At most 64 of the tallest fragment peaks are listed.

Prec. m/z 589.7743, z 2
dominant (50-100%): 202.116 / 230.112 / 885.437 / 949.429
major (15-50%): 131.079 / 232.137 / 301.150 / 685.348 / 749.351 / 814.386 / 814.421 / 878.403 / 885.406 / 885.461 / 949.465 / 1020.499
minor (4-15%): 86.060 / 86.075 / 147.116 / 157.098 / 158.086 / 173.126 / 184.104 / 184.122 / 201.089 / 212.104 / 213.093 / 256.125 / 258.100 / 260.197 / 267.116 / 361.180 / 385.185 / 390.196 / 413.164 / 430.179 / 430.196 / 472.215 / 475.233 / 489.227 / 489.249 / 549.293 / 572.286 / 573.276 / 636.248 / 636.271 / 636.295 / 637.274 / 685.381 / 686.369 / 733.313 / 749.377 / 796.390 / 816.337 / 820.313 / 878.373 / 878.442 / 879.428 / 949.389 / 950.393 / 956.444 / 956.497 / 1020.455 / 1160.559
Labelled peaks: y2 232.14, y3 361.18, y4 489.25, y5 636.27, y6 749.35, y7 878.40, y8 949.43, y8++ 475.23, y9 1020.46, b2 230.11, b3 301.15, b4 430.20, y4-NH3 472.22, y8-CH4SO 885.44, b2-H2O 212.10, a1 131.08, a2 202.12
Peptide call: (cam)-TAAELM(ox)QEGR [60%]

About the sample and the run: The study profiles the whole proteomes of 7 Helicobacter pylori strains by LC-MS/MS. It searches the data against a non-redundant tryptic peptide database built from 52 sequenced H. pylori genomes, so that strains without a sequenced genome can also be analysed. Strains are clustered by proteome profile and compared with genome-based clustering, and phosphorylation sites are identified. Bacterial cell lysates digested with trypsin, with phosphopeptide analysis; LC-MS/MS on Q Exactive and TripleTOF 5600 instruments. Sample details: organism: Helicobacter pylori. Proteins were digested with trypsin.